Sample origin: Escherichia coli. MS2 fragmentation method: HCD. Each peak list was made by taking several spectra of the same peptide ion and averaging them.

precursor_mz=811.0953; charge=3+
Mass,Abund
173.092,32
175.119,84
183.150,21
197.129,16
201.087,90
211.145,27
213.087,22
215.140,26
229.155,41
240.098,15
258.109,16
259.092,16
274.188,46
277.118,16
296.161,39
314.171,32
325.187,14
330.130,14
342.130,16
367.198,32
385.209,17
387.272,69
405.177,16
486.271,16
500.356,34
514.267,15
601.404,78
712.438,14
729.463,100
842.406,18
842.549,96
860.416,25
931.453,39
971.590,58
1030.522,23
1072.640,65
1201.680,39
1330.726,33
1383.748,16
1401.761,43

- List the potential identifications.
  EALAFEQAAVAEETELQTLLVR, 99%

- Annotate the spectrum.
  729.46 [y6], 842.55 [y7], 201.09 [b2], 175.12 [y1], 601.40 [y5], 387.27 [y3], 1072.64 [y9], 971.59 [y8], 274.19 [y2], 1401.76 [y12], 1201.68 [y10], 931.45 [b9], 296.16 [b3-H2O], 500.36 [y4], 1330.73 [y11], 367.20 [b4-H2O], 173.09 [a2], 314.17 [b3], 215.14 [int TL], 860.42 [b8], 1030.52 [b10], 842.41 [b8-H2O], 385.21 [b4], 258.11 [int EQ], 197.13 [int TL-H2O], 259.09 [int EE], 277.12 [int FE], 405.18 [int FEQ], 1383.75 [y12-H2O], 514.27 [b5-H2O], 240.10 [int EQ-H2O], 712.44 [y6-NH3], 330.13 [int AEE]

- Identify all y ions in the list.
  y1, y2, y3, y4, y5, y6, y7, y8, y9, y10, y11 and y12.